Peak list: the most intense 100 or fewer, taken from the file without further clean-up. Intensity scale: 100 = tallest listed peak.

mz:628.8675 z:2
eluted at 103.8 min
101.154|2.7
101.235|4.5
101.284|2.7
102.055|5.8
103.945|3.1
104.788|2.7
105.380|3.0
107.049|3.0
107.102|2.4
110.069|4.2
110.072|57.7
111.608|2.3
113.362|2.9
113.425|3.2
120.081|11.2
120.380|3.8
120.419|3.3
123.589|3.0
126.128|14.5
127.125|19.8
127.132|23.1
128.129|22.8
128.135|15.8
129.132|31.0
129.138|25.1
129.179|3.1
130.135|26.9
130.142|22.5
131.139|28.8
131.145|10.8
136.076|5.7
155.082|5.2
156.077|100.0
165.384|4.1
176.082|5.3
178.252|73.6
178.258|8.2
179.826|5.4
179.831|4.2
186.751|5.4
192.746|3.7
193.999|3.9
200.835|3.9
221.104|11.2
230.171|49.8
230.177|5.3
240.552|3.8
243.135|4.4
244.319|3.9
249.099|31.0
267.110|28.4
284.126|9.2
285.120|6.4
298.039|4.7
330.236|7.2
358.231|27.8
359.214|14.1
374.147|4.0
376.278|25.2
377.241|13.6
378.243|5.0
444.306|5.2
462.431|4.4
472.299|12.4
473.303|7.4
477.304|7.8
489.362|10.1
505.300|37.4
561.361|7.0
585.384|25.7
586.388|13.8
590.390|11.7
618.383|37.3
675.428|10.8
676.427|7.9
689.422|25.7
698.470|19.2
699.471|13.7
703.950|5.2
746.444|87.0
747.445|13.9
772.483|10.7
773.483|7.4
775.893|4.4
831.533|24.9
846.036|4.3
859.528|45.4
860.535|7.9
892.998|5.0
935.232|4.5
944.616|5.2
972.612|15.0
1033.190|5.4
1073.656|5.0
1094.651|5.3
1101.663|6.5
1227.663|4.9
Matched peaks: 156.077 y1 +H, 285.120 y2 +E, 358.231 b1 +(+229.16)-Q, 505.300 b2 +F, 618.383 b3 +I, 689.422 b4 +A, 746.444 b5 +G, 859.528 b6 +L, 972.612 b7 +L, 1101.663 b8 +E, 267.110 y2-H2O, 330.236 a1, 477.304 a2, 590.390 a3, 831.533 a6, 944.616 a7, 1073.656 a8, 243.135 int(LE), 102.055 immonium E, 110.072 immonium H, 120.081 immonium F, 230.171 whole tag, 126.128 reporter, 127.125 reporter, 127.132 reporter, 128.129 reporter, 128.135 reporter, 129.132 reporter, 129.138 reporter, 130.135 reporter, 130.142 reporter, 131.139 reporter, 131.145 reporter, 747.445 b5+i, 860.535 b6+i
Peptide candidates:
* (+229.16)-QFIAGLLEH 0.99
PTMs: a TMT 6/10/11-plex tag on the N-terminus | Chemical formula: C56[13C]4H94N13[15N]O15 | Matched intensity: 63% | Protein: Glutamine synthetase (Dhaf_0994, B8FYG7) | Species: Desulfitobacterium hafniense | Residues the ladder does not order: none

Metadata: Sample species: Desulfitobacterium hafniense DCB-2. Conditions of this sample: strain: DCB-2; material: cells; extract: OFF-Gel peptide fraction; fraction: 05. Protein digestion was performed with trypsin. MS2 spectra: HCD, acquired on Orbitrap Fusion Lumos.